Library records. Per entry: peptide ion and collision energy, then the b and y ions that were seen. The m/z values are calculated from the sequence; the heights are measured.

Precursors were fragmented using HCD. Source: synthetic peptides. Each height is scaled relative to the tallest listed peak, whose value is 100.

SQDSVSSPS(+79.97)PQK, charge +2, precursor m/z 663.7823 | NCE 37
- 147.11(11) y1+
- 216.10(100) b2+
- 275.17(3) y2+
- 331.12(45) b3+
- 372.22(73) y3+
- 418.16(14) b4+
- 539.22(7) y4+
- 636.28(33) y5+
- 723.31(15) y6+
- 810.34(43) y7+
- 909.41(14) y8+
- 996.44(22) y9+
- 1111.47(32) y10+

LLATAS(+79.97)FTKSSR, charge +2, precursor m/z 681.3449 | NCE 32
- 175.12(44) y1+
- 227.18(100) b2+
- 262.15(9) y2+
- 298.21(25) b3+
- 349.18(29) y3+
- 399.26(8) b4+
- 477.28(17) y4+
- 532.74(12) y9++
- 568.26(25) y10++
- 578.33(30) y5+
- 624.80(13) y11++
- 637.30(8) b6+
- 725.39(30) y6+
- 892.39(16) y7+
- 963.43(17) y8+
- 1064.48(8) y9+
- 1135.51(24) y10+

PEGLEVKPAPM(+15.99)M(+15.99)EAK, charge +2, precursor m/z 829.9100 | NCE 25
- 397.21(11) b4+
- 526.25(33) b5+
- 625.32(56) b6+
- 716.86(33) y13++
- 738.32(22) y6+
- 753.41(67) b7+
- 756.86(11) b14++
- 906.41(100) y8+
- 921.50(22) b9+
- 1034.50(33) y9+
- 1133.57(22) y10+

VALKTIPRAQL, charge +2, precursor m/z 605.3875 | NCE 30
- 132.10(3) y1+
- 171.11(26) b2+
- 284.20(10) b3+
- 412.29(7) b4+
- 463.79(31) y8++
- 487.30(2) y4+
- 513.34(9) b5+
- 520.33(23) y9++
- 539.84(7) b10++
- 555.85(19) y10++
- 584.35(51) y5+
- 626.42(7) b6+
- 697.44(24) y6+
- 798.48(100) y7+
- 926.58(29) y8+
- 1039.66(9) y9+

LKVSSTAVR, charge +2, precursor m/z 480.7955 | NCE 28
- 175.12(3) y1+
- 242.19(25) b2+
- 341.25(12) b3+
- 424.25(27) y8++
- 446.27(2) y4+
- 533.30(7) y5+
- 620.34(49) y6+
- 719.40(100) y7+
- 847.50(3) y8+

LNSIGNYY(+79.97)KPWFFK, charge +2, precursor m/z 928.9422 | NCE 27
- 147.11(28) y1+
- 228.13(46) b2+
- 294.18(59) y2+
- 315.17(77) b3+
- 441.25(45) y3+
- 686.81(17) y9++
- 715.32(85) y10++
- 724.38(95) y5+
- 762.38(27) b7+
- 771.86(56) y11++
- 815.38(100) y12++
- 872.40(55) y13++
- 1095.51(64) y7+
- 1133.50(20) b9+
- 1258.57(51) y8+
- 1372.61(24) y9+
- 1429.63(99) y10+
- 1563.70(19) b12+